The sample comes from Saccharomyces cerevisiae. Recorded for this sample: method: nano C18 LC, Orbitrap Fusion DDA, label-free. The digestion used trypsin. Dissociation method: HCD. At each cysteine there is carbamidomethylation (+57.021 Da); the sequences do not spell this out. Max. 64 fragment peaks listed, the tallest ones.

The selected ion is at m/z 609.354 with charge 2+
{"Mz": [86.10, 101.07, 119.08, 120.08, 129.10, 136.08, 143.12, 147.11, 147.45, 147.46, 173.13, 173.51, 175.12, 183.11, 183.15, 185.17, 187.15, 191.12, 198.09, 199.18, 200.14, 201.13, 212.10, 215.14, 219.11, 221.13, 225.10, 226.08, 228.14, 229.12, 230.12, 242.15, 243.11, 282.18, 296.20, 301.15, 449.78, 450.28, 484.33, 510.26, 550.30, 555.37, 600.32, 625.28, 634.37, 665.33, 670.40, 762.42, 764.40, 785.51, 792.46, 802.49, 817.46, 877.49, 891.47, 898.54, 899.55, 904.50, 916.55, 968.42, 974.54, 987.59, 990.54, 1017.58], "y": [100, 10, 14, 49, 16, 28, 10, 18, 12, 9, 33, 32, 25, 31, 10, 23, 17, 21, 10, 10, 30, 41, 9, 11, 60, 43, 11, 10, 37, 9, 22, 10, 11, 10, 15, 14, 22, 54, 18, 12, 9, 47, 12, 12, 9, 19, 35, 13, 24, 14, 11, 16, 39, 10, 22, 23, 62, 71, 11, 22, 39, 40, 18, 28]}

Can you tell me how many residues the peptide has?
11 amino acid residues.

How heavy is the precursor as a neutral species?
The value is 1216.693 Da, the product of (m/z − 1.00728) and 2.

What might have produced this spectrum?
1) VTLSFDAPVIR (high, 99%)

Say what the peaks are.
immonium L/I: 86.10
immonium F: 120.08
a2: 173.13
y1: 175.12
b2-H2O: 183.11
b2: 201.13
b3-H2O: 296.20
y4: 484.33
y5: 555.37
y6: 670.40
y7: 817.46
y8: 904.50
y9: 1017.58